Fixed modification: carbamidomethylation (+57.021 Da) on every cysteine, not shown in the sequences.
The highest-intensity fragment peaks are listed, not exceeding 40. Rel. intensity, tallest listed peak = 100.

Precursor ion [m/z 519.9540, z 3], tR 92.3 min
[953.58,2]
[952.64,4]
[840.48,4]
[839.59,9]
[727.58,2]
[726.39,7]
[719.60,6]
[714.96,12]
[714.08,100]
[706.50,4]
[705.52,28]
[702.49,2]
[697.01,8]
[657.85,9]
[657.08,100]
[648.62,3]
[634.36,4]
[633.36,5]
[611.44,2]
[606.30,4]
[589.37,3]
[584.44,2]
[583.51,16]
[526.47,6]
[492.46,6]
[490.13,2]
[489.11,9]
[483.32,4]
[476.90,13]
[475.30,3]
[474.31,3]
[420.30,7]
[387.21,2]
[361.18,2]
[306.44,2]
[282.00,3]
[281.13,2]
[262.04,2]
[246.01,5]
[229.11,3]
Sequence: MNFNVIIDHTLLK
Probability correct: 99%
Bonds covered: 8 of 12; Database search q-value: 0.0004; Protein: Deoxyribose-phosphate aldolase (deoC, Q600B2); Location: 1-13; Organism: Mesomycoplasma hyopneumoniae; Observed mass: 1556.840 Da; Residues the ladder does not order: H9-K13
Annotated peaks: 229.11 b2-NH3; 246.01 b2; 420.30 y7++; 476.90 y8++; 489.11 b4-H2O; 526.47 y9++; 583.51 y10++; 589.37 b5-NH3; 606.30 b5; 611.44 y5; 657.08 y11++; 714.08 y12++; 726.39 y6; 727.58 y6 iso1; 839.59 y7; 840.48 y7 iso1; 952.64 y8; 953.58 y8 iso1

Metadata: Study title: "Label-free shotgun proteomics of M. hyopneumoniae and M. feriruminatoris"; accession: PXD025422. Species listed for the study: Mesomycoplasma hyopneumoniae 232 and Mycoplasma feriruminatoris. Conditions of this sample: strain: 232; material: cells; medium: Hayflick medium without glucose with 0.5% sodium pyruvate; time: 48 h growth. Digestion protease: trypsin. Note that the data were acquired on LTQ Orbitrap Velos with CID fragmentation. Expect fragment mass errors of up to 0.5 m/z.